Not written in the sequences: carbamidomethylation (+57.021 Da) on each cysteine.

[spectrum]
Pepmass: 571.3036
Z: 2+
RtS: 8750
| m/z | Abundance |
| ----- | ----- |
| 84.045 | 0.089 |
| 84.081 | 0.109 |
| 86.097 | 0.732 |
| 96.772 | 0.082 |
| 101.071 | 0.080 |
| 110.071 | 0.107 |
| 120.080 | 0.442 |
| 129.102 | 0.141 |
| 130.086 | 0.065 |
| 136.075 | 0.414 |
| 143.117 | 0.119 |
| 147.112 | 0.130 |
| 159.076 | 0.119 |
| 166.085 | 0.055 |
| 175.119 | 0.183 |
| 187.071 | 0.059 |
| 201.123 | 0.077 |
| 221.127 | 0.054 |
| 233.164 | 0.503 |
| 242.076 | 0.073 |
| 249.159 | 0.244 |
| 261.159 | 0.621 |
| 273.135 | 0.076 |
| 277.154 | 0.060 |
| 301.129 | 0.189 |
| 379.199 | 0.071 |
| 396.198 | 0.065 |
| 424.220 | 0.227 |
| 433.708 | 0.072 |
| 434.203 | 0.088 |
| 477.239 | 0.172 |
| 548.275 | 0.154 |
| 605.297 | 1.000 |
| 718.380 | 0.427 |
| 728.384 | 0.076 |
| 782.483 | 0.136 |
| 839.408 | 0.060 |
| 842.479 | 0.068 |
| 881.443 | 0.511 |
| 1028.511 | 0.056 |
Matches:
1) LFYLGAGTSGR | 50%
2) LFYIGAGTSGR | 50%
Peaks accounted for for the first candidate: imm. L/I 86.097, imm. F 120.080, imm. Y 136.075, int GT 159.076, y1 175.119, a2 233.164, int YL-CO 249.159, b2 261.159, int YL 277.154, b3 424.220, y5 477.239, y6 548.275, y7 605.297, y8 718.380, y9 881.443, y10 1028.511

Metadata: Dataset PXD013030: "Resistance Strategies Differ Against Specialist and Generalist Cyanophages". Peptides were produced with trypsin as the protease. Mass spectrometer: Q Exactive. Fragmentation method: HCD.